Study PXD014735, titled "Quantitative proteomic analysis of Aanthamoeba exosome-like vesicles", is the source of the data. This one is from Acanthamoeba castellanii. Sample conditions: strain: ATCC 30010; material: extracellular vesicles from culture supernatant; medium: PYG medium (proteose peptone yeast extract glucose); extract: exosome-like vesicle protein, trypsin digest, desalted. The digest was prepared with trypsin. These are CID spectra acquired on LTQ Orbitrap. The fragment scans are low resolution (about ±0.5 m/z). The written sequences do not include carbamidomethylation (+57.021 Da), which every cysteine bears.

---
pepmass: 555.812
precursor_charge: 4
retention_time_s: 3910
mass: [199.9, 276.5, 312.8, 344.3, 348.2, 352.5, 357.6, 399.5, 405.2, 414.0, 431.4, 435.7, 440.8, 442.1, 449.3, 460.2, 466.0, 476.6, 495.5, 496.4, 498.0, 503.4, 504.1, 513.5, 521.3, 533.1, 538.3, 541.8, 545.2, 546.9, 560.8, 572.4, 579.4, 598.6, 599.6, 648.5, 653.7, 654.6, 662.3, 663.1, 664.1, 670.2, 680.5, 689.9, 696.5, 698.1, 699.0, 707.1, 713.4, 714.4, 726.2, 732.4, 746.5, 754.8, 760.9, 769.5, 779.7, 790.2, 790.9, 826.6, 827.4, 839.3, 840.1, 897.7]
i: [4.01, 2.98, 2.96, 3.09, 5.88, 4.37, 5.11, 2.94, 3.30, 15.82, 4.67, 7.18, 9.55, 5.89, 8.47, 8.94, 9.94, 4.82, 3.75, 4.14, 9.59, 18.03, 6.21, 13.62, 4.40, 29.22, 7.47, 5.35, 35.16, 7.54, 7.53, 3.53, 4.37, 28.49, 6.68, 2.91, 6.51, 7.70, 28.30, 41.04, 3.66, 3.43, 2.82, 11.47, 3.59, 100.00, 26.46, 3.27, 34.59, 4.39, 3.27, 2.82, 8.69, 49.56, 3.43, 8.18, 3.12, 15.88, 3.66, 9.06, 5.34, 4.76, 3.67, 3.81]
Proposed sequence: KPMSTPAIAQMLATILYSKR
Confidence: 0.99
Alternatives: none in contention
Modified residues: none; Chemical formula: C99H170N26O27S2; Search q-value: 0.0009; Protein: Proteasome subunit beta (ACA1_057790, L8GX50); Position in protein: 103-122; Residues whose order the peaks leave open: K1-T5, L12-A13, T14-R20
Fragment ions:
b8++	414.0
y7++	440.8
b9++	449.3
y12+++	466.0
y13+++	503.4
b10++	513.5
y9++	533.1
b5	545.2
y10++	598.6
y12++	698.1
b7	713.4
b7 iso1	714.4
y13++	754.8
y14++	790.2
b8	826.6
b8 iso1	827.4